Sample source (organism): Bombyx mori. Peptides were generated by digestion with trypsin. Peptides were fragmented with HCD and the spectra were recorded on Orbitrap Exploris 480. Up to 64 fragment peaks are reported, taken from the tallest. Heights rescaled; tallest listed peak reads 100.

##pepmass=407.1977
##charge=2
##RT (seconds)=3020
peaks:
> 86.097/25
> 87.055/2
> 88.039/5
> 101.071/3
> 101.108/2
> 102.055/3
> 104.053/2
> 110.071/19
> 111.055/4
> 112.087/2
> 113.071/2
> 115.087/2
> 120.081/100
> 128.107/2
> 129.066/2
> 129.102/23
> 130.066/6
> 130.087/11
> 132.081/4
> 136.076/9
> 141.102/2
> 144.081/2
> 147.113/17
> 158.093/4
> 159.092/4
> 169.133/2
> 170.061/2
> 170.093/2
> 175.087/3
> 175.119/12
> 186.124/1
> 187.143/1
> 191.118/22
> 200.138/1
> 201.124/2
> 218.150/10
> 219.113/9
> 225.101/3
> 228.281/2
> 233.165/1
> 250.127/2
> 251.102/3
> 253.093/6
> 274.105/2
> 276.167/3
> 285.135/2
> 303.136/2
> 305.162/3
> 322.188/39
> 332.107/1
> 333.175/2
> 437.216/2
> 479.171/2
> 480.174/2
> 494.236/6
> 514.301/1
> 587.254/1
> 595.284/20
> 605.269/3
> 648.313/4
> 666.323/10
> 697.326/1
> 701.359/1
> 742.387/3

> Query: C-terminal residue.
The residue is arginine (R).

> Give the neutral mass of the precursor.
Neutral mass = 2 × (m/z − 1.00728) = 812.381 Da.

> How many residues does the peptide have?
7 residues.

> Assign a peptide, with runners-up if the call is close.
FATGDFR
Match confidence: 0.99
Other contenders: none found

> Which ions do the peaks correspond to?
imm F 120.081 | y2 322.188 | a2 191.118 | y5 595.284 | y1 175.119 | y6 666.323 | b2 219.113 | y4 494.236 | imm D 88.039 | y6-H2O 648.313 | y1-NH3 158.093 | y2-NH3 305.162 | imm R-NH3 112.087 | y3 437.216 | internal-TGD 274.105